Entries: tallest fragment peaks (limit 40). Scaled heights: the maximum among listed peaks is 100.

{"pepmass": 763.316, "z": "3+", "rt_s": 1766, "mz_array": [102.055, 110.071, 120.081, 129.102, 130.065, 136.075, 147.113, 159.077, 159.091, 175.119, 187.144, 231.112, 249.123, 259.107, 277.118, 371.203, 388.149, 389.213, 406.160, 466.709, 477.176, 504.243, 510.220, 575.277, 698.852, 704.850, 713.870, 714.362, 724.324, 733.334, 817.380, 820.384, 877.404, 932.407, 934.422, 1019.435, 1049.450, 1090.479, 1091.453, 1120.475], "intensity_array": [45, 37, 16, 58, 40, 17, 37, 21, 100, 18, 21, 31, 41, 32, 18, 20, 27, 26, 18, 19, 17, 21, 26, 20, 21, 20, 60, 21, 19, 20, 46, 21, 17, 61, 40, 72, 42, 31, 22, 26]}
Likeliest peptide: WSSEMNAM[+15.9949]SSAASN[+0.9840]GSSNTSHK (prob. 55%); else WSSEM[+15.9949]NAMSSAASN[+0.9840]GSSNTSHK (prob. 25%)
Same sequence; the site is what is uncertain.
Observed mass: 2286.926 Da
Assigned peaks, taking the likeliest candidate:
| m/z | ion |
|---|---|
| 147.113 | y1 |
| 371.203 | y3 |
| 817.380 | y8 |
| 932.407 | y9 |
| 466.709 | y9^2 |
| 1019.435 | y10 |
| 510.220 | y10^2 |
| 1090.479 | y11 |
| 129.102 | y1-H2O |
| 102.055 | imm(E) |
| 110.071 | imm(H) |
| 159.091 | imm(W) |

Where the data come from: Sample species: Drosophila melanogaster. Enzymatic digestion was performed using trypsin. Instrument: Q Exactive (fragmentation by HCD).